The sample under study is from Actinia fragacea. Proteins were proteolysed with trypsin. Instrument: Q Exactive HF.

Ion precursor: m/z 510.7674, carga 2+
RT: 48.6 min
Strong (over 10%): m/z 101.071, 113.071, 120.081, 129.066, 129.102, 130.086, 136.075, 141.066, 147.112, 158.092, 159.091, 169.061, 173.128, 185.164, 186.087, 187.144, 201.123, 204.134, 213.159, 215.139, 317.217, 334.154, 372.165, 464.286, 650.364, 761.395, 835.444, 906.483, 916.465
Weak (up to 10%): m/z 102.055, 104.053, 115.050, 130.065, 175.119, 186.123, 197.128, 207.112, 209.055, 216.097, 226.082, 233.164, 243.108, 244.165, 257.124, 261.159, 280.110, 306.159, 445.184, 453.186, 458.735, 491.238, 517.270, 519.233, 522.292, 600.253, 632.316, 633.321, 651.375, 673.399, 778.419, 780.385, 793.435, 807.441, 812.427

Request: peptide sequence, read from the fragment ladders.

The precursor is at m/z 510.7674, its charge is 2+, and its neutral mass is 1019.520 Da.

y series from the C-terminal end, starting value H2O + H+ (19.018):
y1 147.112: +128.094 = K
y2 204.134: +57.022 = G
y3 317.217: +113.083 = L/I
y4 464.286: +147.069 = F
y5 650.364: +186.078 = W
y6 778.419: +128.055 = Q
y7 835.444: +57.025 = G
y8 906.483: +71.039 = A
Remaining mass between the last y ion and MH+: 114.04 = N

b ions in order from the N-terminus, measured from a proton (1.007):
b2 186.087: +185.080 = perhaps A + N, or G + Q (order unknown)
b3 243.108: +57.021 = G

The matched peptide reads NAGQWFLGK and has a calculated mass of 1019.519 Da. The ladders do not distinguish L from I.

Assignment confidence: high, 99%
Identified fragments: imm Q at 101.071; imm F at 120.081; internal-AG at 129.066; y1-H2O at 129.102; y1-NH3 at 130.086; y1 at 147.112; a2 at 158.092; imm W at 159.091; b2-NH3 at 169.061; b2 at 186.087; y2-H2O at 186.123; y2 at 204.134; b3-NH3 at 226.082; internal-FL-CO at 233.164; b3 at 243.108; internal-AGQ at 257.124; internal-FL at 261.159; internal-WF-CO at 306.159; y3 at 317.217; internal-WF at 334.154; internal-GQW at 372.165; y4 at 464.286; internal-GQWF at 519.233; y5 at 650.364; y6-NH3 at 761.395; y6 at 778.419; y7 at 835.444; y8 at 906.483